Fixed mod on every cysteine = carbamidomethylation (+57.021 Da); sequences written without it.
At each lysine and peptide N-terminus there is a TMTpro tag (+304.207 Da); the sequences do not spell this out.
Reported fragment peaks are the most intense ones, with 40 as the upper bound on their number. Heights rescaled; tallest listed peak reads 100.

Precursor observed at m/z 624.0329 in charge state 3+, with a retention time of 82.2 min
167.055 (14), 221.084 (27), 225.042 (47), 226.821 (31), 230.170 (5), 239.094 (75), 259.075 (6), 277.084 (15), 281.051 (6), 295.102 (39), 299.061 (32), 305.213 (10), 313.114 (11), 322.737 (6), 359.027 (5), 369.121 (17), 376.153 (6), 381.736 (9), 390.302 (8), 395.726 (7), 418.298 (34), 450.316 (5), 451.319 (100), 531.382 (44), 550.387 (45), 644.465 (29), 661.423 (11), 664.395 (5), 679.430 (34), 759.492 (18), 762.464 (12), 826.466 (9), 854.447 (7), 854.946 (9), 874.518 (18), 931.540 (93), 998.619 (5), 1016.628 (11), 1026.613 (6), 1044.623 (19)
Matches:
- ILLDDGLM[+15.9949]EVK (99%)
Chemical formula: C71[13C]14H146N14[15N]4O25S; Monoisotopic mass: 1869.0778 Da; Precursor neutral mass: 1869.077 Da; Stretches of unproven order: none
Marked peaks: 451.319 is y1 | 931.540 is b6 | 550.387 is y2 | 531.382 is b2 | 679.430 is y3 | 418.298 is b1 | 644.465 is b3 | 1044.623 is b7 | 759.492 is b4 | 874.518 is b5 | 277.084 is internal-M[+15.9949]E | 762.464 is y4-CH4SO | 1016.628 is a7 | 661.423 is y3-H2O | 305.213 is intact tag | 826.466 is y4 | 390.302 is a1 | 376.153 is internal-M[+15.9949]EV | 1026.613 is b7-H2O | 259.075 is internal-M[+15.9949]E-H2O

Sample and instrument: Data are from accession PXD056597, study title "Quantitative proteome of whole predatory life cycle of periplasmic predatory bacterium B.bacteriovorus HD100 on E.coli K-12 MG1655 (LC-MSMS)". Species sampled: Bdellovibrio bacteriovorus HD100. The proteins had been digested by trypsin. Which instrument? Orbitrap Fusion Lumos.